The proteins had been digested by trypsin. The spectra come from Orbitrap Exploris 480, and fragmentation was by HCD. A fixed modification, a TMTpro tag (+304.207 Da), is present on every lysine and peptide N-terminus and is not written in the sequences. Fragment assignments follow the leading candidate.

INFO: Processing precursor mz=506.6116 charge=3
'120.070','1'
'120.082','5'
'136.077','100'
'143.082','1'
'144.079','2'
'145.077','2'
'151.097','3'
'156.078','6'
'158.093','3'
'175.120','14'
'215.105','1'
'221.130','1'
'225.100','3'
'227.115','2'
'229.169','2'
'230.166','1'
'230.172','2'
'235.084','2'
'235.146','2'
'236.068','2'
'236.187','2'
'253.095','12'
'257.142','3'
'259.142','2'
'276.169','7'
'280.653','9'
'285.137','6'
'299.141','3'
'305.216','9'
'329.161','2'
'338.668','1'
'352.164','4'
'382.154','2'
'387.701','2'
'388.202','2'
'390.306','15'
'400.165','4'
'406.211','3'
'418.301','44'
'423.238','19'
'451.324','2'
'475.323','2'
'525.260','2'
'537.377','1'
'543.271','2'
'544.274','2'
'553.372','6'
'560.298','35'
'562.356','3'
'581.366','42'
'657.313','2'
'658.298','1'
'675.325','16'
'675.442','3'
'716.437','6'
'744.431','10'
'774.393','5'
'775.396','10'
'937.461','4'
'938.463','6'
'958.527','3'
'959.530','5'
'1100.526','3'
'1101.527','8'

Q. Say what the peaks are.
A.
120.08: Imm-F
136.08: Imm-Y
158.09: y1-NH3
175.12: y1
215.11: VD internal
225.10: DH-CO internal
253.10: DH internal
257.14: HF-CO internal
259.14: y2-NH3
276.17: y2
280.65: y4++
285.14: HF internal
305.22: cleaved tag
329.16: y5-H2O++
352.16: VDH internal
387.70: y6++
390.31: a1
400.17: DHF internal
406.21: y3-NH3
418.30: b1
423.24: y3
543.27: y4-NH3
553.37: a2
560.30: y4
581.37: b2
657.31: y5-H2O
658.30: y5-NH3
675.33: y5
716.44: a3
744.43: b3
774.39: y6
937.46: y7
958.53: b5
1100.53: y8

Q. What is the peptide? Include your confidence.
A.
1) IYYVDHFTR (99%)

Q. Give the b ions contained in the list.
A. b1, b2, b3 and b5.

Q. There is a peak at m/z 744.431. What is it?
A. The signal at m/z 744.431 is annotated b3: the first 3 residues (IYY), charge 1+.